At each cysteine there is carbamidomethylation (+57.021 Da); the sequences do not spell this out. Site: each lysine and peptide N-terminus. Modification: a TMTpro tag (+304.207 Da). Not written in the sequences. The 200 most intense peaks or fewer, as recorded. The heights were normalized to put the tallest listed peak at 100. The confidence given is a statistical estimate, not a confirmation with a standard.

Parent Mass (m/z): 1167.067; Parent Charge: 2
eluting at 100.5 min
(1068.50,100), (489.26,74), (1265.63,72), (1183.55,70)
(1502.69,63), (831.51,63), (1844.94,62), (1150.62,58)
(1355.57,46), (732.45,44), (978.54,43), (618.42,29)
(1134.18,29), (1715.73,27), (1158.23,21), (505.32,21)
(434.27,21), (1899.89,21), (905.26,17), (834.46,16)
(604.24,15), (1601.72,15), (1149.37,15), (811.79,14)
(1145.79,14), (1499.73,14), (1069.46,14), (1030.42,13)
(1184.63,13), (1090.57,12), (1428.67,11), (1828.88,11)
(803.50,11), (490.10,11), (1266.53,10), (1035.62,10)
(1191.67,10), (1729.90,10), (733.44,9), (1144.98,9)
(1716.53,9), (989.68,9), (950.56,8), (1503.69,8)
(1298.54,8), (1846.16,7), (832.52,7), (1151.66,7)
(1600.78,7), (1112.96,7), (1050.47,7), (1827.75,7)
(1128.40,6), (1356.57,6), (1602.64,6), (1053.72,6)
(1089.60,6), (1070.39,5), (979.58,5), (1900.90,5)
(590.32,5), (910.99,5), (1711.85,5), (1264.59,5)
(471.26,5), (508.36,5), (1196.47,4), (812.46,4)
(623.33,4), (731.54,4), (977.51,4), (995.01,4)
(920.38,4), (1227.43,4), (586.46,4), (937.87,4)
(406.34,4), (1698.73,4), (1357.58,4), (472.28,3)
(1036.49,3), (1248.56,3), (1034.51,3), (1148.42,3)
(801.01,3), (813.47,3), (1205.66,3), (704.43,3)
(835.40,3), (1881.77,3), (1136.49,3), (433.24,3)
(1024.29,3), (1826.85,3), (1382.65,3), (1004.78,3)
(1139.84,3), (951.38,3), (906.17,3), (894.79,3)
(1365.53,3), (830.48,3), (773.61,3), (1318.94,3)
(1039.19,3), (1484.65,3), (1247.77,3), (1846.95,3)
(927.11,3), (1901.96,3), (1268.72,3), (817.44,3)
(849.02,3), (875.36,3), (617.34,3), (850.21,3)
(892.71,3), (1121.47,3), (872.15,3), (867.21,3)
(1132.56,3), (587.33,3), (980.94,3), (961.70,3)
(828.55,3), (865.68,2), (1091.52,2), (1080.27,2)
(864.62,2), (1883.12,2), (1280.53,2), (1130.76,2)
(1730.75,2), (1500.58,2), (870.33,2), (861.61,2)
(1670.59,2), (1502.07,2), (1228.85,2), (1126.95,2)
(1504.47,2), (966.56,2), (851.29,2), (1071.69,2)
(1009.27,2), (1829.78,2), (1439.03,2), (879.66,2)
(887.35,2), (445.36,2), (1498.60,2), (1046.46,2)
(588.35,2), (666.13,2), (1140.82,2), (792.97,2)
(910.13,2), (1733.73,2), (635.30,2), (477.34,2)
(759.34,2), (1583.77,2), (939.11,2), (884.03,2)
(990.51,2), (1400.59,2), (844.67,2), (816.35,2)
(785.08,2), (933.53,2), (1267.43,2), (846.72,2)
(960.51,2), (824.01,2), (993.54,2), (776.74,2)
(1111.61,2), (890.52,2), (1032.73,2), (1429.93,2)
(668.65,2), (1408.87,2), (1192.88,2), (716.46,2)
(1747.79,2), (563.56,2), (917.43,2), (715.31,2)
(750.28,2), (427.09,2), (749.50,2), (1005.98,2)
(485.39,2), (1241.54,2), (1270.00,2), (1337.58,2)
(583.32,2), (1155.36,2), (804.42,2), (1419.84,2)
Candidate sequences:
* EALNVFGDDYATEDGTGVR (almost certain, 99%)
PTMs: only the fixed ones
Elemental formula: C94[13C]7H154N24[15N]2O37
Cleavages seen: 14 of 18
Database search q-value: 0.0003
Protein: UDP-glucose 4-epimerase (Gale, P18645)
Organism: Rattus norvegicus
Fragment ions:
m/z 406.34: a1
m/z 434.27: b1
m/z 471.26: y5-18
m/z 489.26: y5
m/z 490.10: y5 isotope
m/z 505.32: b2
m/z 590.32: a3
m/z 604.24: y6
m/z 618.42: b3
m/z 704.43: a4
m/z 732.45: b4
m/z 803.50: a5
m/z 831.51: b5
m/z 832.52: b5 isotope
m/z 834.46: y8
m/z 835.40: y8 isotope
m/z 950.56: a6 or y18(2+)
m/z 978.54: b6
m/z 979.58: b6 isotope
m/z 1035.62: b7
m/z 1036.49: b7 isotope
m/z 1050.47: y10-18
m/z 1068.50: y10
m/z 1069.46: y10 isotope
m/z 1132.56: b8-18
m/z 1150.62: b8
m/z 1151.66: b8 isotope
m/z 1158.23: precursor-18(2+)
m/z 1183.55: y11
m/z 1184.63: y11 isotope
m/z 1265.63: b9
m/z 1266.53: b9 isotope
m/z 1280.53: y12-18
m/z 1298.54: y12
m/z 1355.57: y13
m/z 1356.57: y13 isotope
m/z 1428.67: b10
m/z 1484.65: y14-18
m/z 1499.73: b11
m/z 1500.58: b11 isotope
m/z 1502.69: y14
m/z 1503.69: y14 isotope
m/z 1600.78: b12
m/z 1601.72: y15
m/z 1602.64: y15 isotope
m/z 1698.73: y16-17
m/z 1711.85: b13-18
m/z 1715.73: y16
m/z 1716.53: y16 isotope
m/z 1729.90: b13
m/z 1730.75: b13 isotope
m/z 1826.85: b14-18
m/z 1828.88: y17
m/z 1829.78: y17 isotope
m/z 1844.94: b14
m/z 1899.89: y18
m/z 1900.90: y18 isotope

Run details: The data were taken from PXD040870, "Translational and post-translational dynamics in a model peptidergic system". Material from Rattus norvegicus was analysed. The sample: strain: Sprague Dawley; material: supraoptic nucleus (neuronal cell bodies); group: treatments mixed within TMT plex: control and 48 h water deprivation; fraction: 12. Enzyme used for proteolysis: trypsin. Precursors were fragmented using CID; instrument: Orbitrap Fusion Lumos. Expect fragment mass errors of up to 0.5 m/z.